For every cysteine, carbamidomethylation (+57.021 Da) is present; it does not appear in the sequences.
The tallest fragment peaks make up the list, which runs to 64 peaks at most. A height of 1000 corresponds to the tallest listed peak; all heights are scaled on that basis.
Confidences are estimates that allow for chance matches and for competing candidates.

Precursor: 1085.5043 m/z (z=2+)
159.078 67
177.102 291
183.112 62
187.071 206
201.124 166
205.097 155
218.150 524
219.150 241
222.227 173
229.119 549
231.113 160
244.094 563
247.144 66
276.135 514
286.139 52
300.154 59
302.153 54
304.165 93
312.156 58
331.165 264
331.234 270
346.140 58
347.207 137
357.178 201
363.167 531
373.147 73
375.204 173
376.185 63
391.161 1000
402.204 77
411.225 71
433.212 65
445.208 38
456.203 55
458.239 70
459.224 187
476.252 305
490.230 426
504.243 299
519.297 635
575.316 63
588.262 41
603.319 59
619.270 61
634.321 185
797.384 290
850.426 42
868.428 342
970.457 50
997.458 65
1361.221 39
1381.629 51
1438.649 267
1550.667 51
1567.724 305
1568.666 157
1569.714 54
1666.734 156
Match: IDAGFVEGD(-18.01)TVSEAYDGMIAK, medium or IDAGFVEGDT(-18.01)VSEAYDGMIAK, very low or IDAGFVEGDTVS(-18.01)EAYDGMIAK, very low
Too few site-determining ions to place the modification firmly.
Source protein: Uncharacterized protein (SMACR_01282, A0A8S8ZXI4)
Annotation for the first candidate:
159.078 67 (?)
177.102 291 (?)
183.112 62 (?)
187.071 206 (?)
201.124 166 (a2)
205.097 155 (?)
218.150 524 (y2)
219.150 241 (?)
222.227 173 (?)
229.119 549 (b2)
231.113 160 (?)
244.094 563 (internal DAG)
247.144 66 (?)
276.135 514 (internal AGF)
286.139 52 (internal VEG)
300.154 59 (b3)
302.153 54 (internal GMI)
304.165 93 (internal GFV)
312.156 58 (?)
331.165 264 (?)
331.234 270 (y3)
346.140 58 (?)
347.207 137 (?)
357.178 201 (b4)
363.167 531 (?)
373.147 73 (?)
375.204 173 (internal AGFV)
376.185 63 (internal FVE)
391.161 1000 (internal DAGF)
402.204 77 (?)
411.225 71 (?)
433.212 65 (?)
445.208 38 (?)
456.203 55 (?)
458.239 70 (?)
459.224 187 (?)
476.252 305 (a5)
490.230 426 (?)
504.243 299 (b5)
519.297 635 (y5)
575.316 63 (a6)
588.262 41 (?)
603.319 59 (b6)
619.270 61 (?)
634.321 185 (y6)
797.384 290 (y7)
850.426 42 (y8-H2O)
868.428 342 (y8)
970.457 50 (?)
997.458 65 (y9)
1361.221 39 (?)
1381.629 51 (y13)
1438.649 267 (y14)
1550.667 51 (y15-NH3)
1567.724 305 (y15)
1568.666 157 (?)
1569.714 54 (?)
1666.734 156 (y16)

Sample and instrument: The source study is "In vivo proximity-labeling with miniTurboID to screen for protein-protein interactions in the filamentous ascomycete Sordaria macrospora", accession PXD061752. Sample from Sordaria macrospora. Mycelium grown 3 days in BMM, biotin pulse; lysis, Strep-Tactin affinity capture of biotinylated proteins, SDS-PAGE, in-gel trypsin digestion, C18 StageTips; nanoLC C18 on Q Exactive HF, data-dependent top10 HCD; MaxQuant LFQ. The sample: material: mycelium, biotin affinity-enriched proteins; medium: Biomalt maize medium. The proteins were cleaved with trypsin. MS used: Q Exactive HF. Fragments with a clear isotope pattern were recalculated as singly charged ions.